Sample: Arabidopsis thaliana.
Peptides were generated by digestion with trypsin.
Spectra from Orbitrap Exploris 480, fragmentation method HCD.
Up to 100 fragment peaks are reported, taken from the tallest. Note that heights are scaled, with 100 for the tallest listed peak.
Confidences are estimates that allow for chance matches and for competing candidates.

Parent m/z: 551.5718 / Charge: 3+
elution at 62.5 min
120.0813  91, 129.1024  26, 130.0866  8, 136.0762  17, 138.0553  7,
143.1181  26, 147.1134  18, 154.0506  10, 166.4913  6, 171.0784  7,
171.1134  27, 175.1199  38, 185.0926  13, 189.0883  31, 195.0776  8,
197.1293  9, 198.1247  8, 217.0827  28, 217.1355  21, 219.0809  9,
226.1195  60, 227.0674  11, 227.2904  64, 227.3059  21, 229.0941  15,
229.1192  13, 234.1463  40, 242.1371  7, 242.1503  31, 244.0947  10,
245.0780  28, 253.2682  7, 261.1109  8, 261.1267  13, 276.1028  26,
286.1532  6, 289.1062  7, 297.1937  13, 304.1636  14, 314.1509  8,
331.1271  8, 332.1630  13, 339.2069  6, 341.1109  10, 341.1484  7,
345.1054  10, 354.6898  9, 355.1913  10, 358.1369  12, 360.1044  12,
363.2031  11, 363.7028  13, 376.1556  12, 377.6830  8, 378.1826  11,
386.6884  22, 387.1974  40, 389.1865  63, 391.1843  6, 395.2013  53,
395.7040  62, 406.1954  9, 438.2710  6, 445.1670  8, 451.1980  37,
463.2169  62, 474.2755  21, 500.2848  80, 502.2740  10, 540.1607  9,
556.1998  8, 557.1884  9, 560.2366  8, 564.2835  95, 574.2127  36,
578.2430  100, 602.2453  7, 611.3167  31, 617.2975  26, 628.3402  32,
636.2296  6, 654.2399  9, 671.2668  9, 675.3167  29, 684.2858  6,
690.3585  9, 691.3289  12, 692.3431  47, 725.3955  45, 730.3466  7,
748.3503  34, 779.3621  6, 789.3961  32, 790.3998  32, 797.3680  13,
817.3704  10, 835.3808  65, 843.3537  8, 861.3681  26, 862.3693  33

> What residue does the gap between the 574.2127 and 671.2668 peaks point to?
For a gap of 97.0541, the match is proline (P), with residue mass 97.0528.

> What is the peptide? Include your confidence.
SENNEPFSGLDGGDSK
Confidence: 99%
Competing matches: none close

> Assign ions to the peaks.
[(578.2430, "y(6)"), (120.0813, "imm. F"), (835.3808, "y(9)"), (389.1865, "internal PFSG"), (463.2169, "y(5)"), (234.1463, "y(2)"), (574.2127, "b(5)"), (748.3503, "y(8)"), (189.0883, "a(2)"), (217.0827, "b(2)"), (129.1024, "y(1)-H2O"), (617.2975, "internal PFSGLD"), (147.1134, "y(1)"), (332.1630, "internal PFS"), (358.1369, "internal ENN"), (691.3289, "y(7)"), (345.1054, "internal DGGD"), (817.3704, "y(9)-H2O"), (406.1954, "y(4)"), (671.2668, "b(6)"), (557.1884, "b(5)-NH3"), (654.2399, "b(6)-NH3"), (331.1271, "b(3)"), (314.1509, "internal PFS-H2O"), (445.1670, "b(4)"), (560.2366, "y(6)-H2O"), (556.1998, "b(5)-H2O"), (130.0866, "y(1)-NH3"), (341.1484, "internal NEP"), (730.3466, "y(8)-H2O")]